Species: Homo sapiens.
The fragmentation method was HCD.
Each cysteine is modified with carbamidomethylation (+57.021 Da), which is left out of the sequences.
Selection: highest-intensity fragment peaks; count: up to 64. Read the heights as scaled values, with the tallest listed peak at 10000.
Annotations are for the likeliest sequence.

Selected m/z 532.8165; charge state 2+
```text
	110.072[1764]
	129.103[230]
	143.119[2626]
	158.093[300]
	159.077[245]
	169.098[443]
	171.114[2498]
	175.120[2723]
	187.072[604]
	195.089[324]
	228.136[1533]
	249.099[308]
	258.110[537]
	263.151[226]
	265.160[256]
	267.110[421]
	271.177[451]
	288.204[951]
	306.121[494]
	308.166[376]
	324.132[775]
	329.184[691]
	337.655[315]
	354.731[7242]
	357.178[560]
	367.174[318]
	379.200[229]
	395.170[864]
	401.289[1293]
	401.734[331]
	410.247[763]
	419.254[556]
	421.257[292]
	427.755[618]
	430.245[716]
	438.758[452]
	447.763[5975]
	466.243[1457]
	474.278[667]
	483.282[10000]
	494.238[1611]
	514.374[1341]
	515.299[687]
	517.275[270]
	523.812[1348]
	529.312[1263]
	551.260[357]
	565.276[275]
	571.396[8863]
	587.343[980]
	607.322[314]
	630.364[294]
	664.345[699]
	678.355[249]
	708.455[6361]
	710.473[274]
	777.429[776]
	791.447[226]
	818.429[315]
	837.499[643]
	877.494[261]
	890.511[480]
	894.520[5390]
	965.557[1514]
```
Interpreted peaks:
* 175.120 = y(1) +R
* 288.204 = y(2) +I
* 401.289 = y(3) +I
* 514.374 = y(4) +L
* 571.396 = y(5) +G
* 708.455 = y(6) +H
* 354.731 = y(6)++
* 837.499 = y(7) +E
* 419.254 = y(7)++
* 894.520 = y(8) +G
* 447.763 = y(8)++
* 965.557 = y(9) +A
* 483.282 = y(9)++
* 171.114 = b(2) +VA
* 228.136 = b(3) +G
* 357.178 = b(4) +E
* 494.238 = b(5) +H
* 551.260 = b(6) +G
* 664.345 = b(7) +L
* 777.429 = b(8) +I
* 890.511 = b(9) +I
* 158.093 = y(1)-NH3
* 271.177 = y(2)-NH3
* 410.247 = y(7)-H2O++
* 877.494 = y(8)-NH3
* 438.758 = y(8)-H2O++
* 474.278 = y(9)-H2O++
* 143.119 = a(2)
* 329.184 = a(4)
* 466.243 = a(5)
* 523.812 = precursor-H2O++
* 159.077 = int(GE-CO)
* 187.072 = int(GE)
* 195.089 = int(HG)
* 249.099 = int(EH-H2O)
* 258.110 = int(AGE)
* 267.110 = int(EH)
* 306.121 = int(GEH-H2O)
* 324.132 = int(GEH)
* 395.170 = int(AGEH)
* 421.257 = int(HGLI)
* 110.072 = immonium H
Matches:
#1 VAGEHGLIIR [confident]
Error: +4.3 ppm; Cleavages seen: 9 of 9; Source protein: Nardilysin (NRDC, O43847); Observed mass: 1063.618 Da; Residues whose order the peaks leave open: none